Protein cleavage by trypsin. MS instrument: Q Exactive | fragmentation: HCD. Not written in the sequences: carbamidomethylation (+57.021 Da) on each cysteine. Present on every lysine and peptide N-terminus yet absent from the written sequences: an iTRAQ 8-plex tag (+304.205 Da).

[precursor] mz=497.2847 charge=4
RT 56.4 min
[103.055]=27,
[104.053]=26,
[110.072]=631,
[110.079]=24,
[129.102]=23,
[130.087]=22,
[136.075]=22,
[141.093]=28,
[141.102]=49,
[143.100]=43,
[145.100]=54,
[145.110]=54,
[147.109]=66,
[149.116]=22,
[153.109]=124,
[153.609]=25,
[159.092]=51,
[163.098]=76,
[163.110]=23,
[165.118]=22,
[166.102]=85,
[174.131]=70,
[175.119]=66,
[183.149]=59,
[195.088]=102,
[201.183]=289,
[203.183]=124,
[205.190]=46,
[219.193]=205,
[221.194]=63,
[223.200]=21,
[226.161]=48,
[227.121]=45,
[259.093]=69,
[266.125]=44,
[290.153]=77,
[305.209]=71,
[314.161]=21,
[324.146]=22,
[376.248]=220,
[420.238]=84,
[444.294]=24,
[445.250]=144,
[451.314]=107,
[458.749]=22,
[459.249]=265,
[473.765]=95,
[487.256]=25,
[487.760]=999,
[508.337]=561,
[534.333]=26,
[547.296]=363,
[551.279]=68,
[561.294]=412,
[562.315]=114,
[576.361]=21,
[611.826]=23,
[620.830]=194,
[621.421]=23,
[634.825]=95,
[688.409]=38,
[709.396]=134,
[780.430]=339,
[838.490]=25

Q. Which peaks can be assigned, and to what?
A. y1 = 451.31 | y1^2+ = 226.16 | y2 = 508.34 | y3 = 621.42 | b1 = 376.25 | b3 = 709.40 | b4 = 780.43 | b5^2+ = 459.25 | b6^2+ = 487.76 | b7^2+ = 561.29 | b8^2+ = 634.83 | a2 = 534.33 | HG internal = 195.09 | AHG internal = 266.13 | immonium H = 110.07 | immonium W = 159.09 | cleaved tag = 305.21

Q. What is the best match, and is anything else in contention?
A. {"AWFAHGFFPIGK": "99%"}

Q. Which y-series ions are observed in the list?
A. y1, y2 and y3.

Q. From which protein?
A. GYF domain-containing protein (PCOR1329_LOCUS17429, A0ABN9R746, Prorocentrum cordatum), residues 69 to 80.

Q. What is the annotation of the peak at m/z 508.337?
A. The peak at m/z 508.337 belongs to y2, i.e. the last 2 residues (GK), charge 1+.

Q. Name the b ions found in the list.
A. b1, b3, b4, b5, b6, b7 and b8.